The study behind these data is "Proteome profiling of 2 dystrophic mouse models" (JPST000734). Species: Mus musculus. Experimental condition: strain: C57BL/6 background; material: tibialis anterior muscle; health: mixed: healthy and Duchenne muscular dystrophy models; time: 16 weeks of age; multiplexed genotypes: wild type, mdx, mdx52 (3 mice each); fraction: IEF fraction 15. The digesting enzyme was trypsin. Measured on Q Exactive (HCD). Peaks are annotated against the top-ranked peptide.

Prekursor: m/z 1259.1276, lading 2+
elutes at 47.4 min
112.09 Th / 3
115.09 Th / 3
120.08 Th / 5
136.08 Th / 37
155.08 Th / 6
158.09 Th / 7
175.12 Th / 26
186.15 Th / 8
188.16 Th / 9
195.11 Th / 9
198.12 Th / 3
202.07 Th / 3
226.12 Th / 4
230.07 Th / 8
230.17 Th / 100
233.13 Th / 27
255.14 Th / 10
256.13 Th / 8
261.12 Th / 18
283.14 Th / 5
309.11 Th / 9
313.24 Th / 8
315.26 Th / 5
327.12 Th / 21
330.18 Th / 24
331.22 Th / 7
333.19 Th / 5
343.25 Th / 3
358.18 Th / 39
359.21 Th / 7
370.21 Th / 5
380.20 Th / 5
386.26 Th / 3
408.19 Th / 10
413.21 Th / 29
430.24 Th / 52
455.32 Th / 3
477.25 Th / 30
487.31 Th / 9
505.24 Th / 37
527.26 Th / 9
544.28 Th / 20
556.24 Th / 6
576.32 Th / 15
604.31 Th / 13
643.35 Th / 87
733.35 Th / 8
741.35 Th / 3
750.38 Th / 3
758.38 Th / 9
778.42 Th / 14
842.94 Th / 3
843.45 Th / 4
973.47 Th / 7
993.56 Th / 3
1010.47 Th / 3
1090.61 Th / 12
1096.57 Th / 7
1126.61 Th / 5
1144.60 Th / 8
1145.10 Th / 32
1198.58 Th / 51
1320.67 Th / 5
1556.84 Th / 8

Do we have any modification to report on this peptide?
Yes, it bears a TMT 6/10/11-plex tag on the N-terminus and succinylation on K8.

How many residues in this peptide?
19 amino acid residues.

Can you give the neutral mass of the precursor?
Result 2516.241 Da; calc: (m/z − 1.00728) × 2.

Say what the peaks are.
175.12 y1 | 333.19 y3 | 430.24 y4 | 544.28 y5 | 643.35 y6 | 758.38 y7 | 973.47 y9 | 1198.58 y11 | 359.21 b1 | 158.09 y1-NH3 | 413.21 y4-NH3 | 527.26 y5-NH3 | 741.35 y7-NH3 | 331.22 a1 | 256.13 internal PGT | 358.18 internal PPY | 408.19 internal PYF | 505.24 internal PPYF | 556.24 internal PQSQD | 604.31 internal PPYFV | 733.35 internal PPYFVE | 112.09 imm(R-NH3) | 120.08 imm(F) | 136.08 imm(Y) | 230.17 tag ion

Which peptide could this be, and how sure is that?
[+229.1629]-EPPYFVEK[+100.0160]PQSQDVNPGTR, good, 90%

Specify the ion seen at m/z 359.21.
m/z: 359.21 | Ion: b1 | Description: the first residue (E), charge 1+